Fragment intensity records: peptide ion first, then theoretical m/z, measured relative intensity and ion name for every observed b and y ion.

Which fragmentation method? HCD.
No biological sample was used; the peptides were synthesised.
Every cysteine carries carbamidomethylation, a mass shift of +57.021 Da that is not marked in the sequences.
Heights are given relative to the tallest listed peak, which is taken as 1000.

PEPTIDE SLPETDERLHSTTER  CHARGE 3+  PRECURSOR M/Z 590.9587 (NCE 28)
[175.119,18] [y1]
[201.123,81] [b2]
[298.176,1] [b3]
[365.678,4] [y6++]
[422.220,2] [y7++]
[500.270,15] [y8++]
[506.257,7] [y4]
[564.791,165] [y9++]
[589.794,2] [b10++]
[593.289,24] [y5]
[622.305,29] [y10++]
[672.829,221] [y11++]
[730.348,8] [y6]
[737.350,156] [y12++]
[785.876,1000] [y13++]
[843.432,2] [y7]

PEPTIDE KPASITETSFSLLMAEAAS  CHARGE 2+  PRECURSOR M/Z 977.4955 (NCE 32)
[106.050,18] [y1]
[177.087,149] [y2]
[248.124,58] [y3]
[297.192,147] [b3]
[377.167,67] [y4]
[384.224,116] [b4]
[448.204,41] [y5]
[458.243,63] [b9++]
[497.308,300] [b5]
[531.777,57] [b10++]
[575.293,555] [b11++]
[598.356,146] [b6]
[631.835,628] [b12++]
[688.377,763] [b13++]
[727.398,256] [b7]
[753.897,201] [b14++]
[789.416,229] [b15++]
[828.446,319] [b8]
[853.937,121] [b16++]
[915.478,201] [b9]
[1062.547,408] [b10]
[1149.579,514] [b11]
[1262.663,953] [b12]
[1375.747,1000] [b13]
[1506.787,216] [b14]

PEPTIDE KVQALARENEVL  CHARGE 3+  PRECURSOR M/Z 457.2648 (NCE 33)
[132.102,560] [y1]
[228.171,70] [b2]
[231.170,38] [y2]
[356.229,51] [b3]
[384.248,19] [b7++]
[427.266,93] [b4]
[448.769,33] [b8++]
[505.791,325] [b9++]
[540.350,31] [b5]
[570.312,1000] [b10++]
[619.846,72] [b11++]
[1010.574,12] [b9]
[1139.617,44] [b10]

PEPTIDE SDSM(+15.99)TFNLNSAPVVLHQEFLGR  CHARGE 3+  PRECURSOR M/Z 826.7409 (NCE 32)
[175.119,254] [y1]
[203.066,65] [b2]
[232.140,97] [y2]
[375.201,50] [y6++]
[443.730,201] [y7++]
[492.293,138] [y4]
[500.272,94] [y8++]
[538.181,100] [b5]
[549.806,86] [y9++]
[599.341,59] [y10++]
[621.336,175] [y5]
[647.867,782] [y11++]
[683.385,219] [y12++]
[726.902,261] [y13++]
[749.394,332] [y6]
[783.923,312] [y14++]
[840.465,170] [y15++]
[886.453,773] [y7]
[897.487,129] [y16++]
[971.021,151] [y17++]
[999.537,480] [y8]
[1021.545,98] [y18++]
[1098.605,230] [y9]
[1197.674,148] [y10]
[1294.727,1000] [y11]
[1365.764,73] [y12]
[1452.796,107] [y13]
[1566.839,81] [y14]

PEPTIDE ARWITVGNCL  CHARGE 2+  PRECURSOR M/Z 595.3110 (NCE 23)
[132.102,82] [y1]
[228.146,60] [b2]
[292.133,564] [y2]
[392.727,13] [b7++]
[406.175,80] [y3]
[414.225,31] [b3]
[449.748,184] [b8++]
[463.197,266] [y4]
[527.309,656] [b4]
[529.764,732] [b9++]
[562.265,214] [y5]
[628.357,378] [b5]
[663.313,308] [y6]
[727.425,1000] [b6]
[776.397,22] [y7]
[784.446,212] [b7]
[898.489,650] [b8]
[962.476,45] [y8]
[1058.520,157] [b9]

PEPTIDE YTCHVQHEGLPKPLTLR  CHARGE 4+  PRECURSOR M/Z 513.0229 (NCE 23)
[175.119,37] [y1]
[265.118,174] [b2]
[288.203,29] [y2]
[300.197,900] [y5++]
[389.251,120] [y3]
[395.171,25] [b6++]
[412.771,83] [y7++]
[420.919,107] [y11+++]
[463.605,35] [y12+++]
[463.701,89] [b7++]
[484.235,212] [b12+++]
[496.628,94] [y13+++]
[497.824,230] [y9++]
[502.335,96] [y4]
[516.586,114] [b13+++]
[528.222,134] [b8++]
[542.314,161] [y14+++]
[554.280,111] [b14+++]
[556.733,89] [b9++]
[562.208,33] [b4]
[562.345,168] [y10++]
[595.658,1000] [y15+++]
[599.388,634] [y5]
[613.275,446] [b10++]
[625.658,14] [b16+++]
[629.340,731] [y16+++]
[630.875,95] [y11++]
[661.801,110] [b11++]
[725.848,313] [b12++]
[744.438,34] [y13++]
[789.335,32] [b6]
[824.535,25] [y7]
[1225.542,82] [b10]

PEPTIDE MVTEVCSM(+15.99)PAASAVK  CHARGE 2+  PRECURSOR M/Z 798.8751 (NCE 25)
[147.113,68] [y1]
[231.116,231] [b2]
[246.181,65] [y2]
[317.218,61] [y3]
[332.164,146] [b3]
[404.250,192] [y4]
[461.206,361] [b4]
[475.287,94] [y5]
[519.241,71] [y10++]
[546.325,9] [y6]
[560.275,187] [b5]
[568.776,170] [y11++]
[633.297,25] [y12++]
[643.377,577] [y7]
[683.821,298] [y13++]
[720.305,59] [b6]
[733.355,30] [y14++]
[790.413,152] [y8]
[807.338,29] [b7]
[877.445,357] [y9]
[954.373,73] [b8]
[1037.475,1000] [y10]
[1122.463,20] [b10]
[1136.544,414] [y11]
[1193.500,31] [b11]
[1265.586,158] [y12]
[1280.532,6] [b12]
[1351.569,10] [b13]
[1366.634,256] [y13]
[1450.637,21] [b14]
[1465.703,8] [y14]

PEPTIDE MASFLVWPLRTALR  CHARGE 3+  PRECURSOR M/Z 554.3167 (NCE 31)
[175.119,150] [y1]
[203.085,152] [b2]
[290.117,45] [b3]
[413.767,84] [y7++]
[506.806,213] [y8++]
[556.340,401] [y9++]
[612.882,468] [y10++]
[686.417,218] [y11++]
[729.933,1000] [y12++]
[765.451,523] [y13++]